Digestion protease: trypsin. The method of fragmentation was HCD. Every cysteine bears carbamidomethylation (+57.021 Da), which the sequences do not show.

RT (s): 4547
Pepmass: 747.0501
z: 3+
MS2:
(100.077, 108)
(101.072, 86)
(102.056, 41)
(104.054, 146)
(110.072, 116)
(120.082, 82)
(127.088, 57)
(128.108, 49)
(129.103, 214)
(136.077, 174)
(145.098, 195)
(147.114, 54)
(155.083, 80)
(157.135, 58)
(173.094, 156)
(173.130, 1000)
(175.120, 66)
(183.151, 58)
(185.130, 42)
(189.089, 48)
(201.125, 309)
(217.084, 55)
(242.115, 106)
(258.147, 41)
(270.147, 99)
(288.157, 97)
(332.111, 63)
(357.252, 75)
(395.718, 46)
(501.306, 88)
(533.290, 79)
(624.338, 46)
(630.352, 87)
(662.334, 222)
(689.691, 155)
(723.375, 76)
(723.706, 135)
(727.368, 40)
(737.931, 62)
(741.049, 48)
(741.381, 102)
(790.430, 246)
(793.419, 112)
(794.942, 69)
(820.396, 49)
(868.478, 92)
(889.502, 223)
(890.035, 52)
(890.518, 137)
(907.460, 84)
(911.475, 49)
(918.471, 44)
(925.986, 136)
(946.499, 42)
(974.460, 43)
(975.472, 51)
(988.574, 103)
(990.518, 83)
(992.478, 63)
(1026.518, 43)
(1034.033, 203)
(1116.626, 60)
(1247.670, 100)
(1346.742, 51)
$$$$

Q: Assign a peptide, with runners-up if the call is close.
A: ATSEDFNKVMQVVKEQVMR
Assignment confidence: secure, 99%

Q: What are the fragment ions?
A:
- imm(Q), 101.07
- imm(E), 102.06
- imm(M), 104.05
- imm(F), 120.08
- a2, 145.10
- b2-H2O, 155.08
- b2, 173.09
- y1, 175.12
- internal TS, 189.09
- internal SE, 217.08
- b3-H2O, 242.12
- internal KE, 258.15
- internal SED, 332.11
- y6++, 395.72
- y4, 533.29
- y10++, 624.34
- y5, 662.33
- y17+++, 689.69
- y18+++, 723.38
- y18+++ M+1, 723.71
- p-H2O+++, 741.05
- p-NH3+++, 741.38
- y6, 790.43
- y13++, 794.94
- y14++, 868.48
- y7, 889.50
- y15++, 925.99
- b9-H2O, 974.46
- b9-H2O M+1, 975.47
- y8, 988.57
- y16++, 990.52
- b9, 992.48
- y17++, 1034.03
- y9, 1116.63
- y10, 1247.67
- y11, 1346.74